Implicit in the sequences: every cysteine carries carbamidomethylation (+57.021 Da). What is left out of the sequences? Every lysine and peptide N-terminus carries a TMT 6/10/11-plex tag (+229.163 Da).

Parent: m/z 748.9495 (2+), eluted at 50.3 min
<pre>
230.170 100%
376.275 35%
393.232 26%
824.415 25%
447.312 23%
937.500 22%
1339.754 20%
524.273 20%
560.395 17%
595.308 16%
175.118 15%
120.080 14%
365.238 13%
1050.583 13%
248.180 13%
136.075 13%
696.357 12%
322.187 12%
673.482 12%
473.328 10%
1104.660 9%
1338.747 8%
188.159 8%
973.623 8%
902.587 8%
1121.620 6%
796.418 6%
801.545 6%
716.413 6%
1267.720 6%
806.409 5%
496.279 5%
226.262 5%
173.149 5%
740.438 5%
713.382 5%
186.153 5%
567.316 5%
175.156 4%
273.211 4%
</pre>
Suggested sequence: YMATQLLAK 99%
Chemical formula: C63[13C]8H119N13[15N]2O17S; Precursor error: +0.4 ppm; Intensity explained: 74%; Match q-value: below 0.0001; Protein match: [F-actin]-monooxygenase MICAL3 (MICAL3, Q7RTP6); Protein positions: 724-732; Protein's organism: Homo sapiens; Measured neutral mass: 1495.884 Da; Residues whose order the peaks leave open: none
Annotated peaks:
Imm-Y: 136.08
whole tag: 230.17
a1: 365.24
y1: 376.28
b1: 393.23
y2: 447.31
a2: 496.28
b2: 524.27
y3: 560.40
a3: 567.32
b3: 595.31
y4: 673.48
b4: 696.36
prec-NH3^2+: 740.44
a5: 796.42
y5: 801.55
b5-H2O: 806.41
b5: 824.42
y6: 902.59
b6: 937.50
y7: 973.62
b7: 1050.58
y8: 1104.66
b8: 1121.62

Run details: The sample is from Homo sapiens. Sample details: strain: SaOS-2; material: osteosarcoma cells; tmt mix: MST4 overexpression and empty vector control, three replicates each. The proteins had been digested by trypsin. The fragmentation method was HCD, and the measurements were made on Orbitrap Fusion.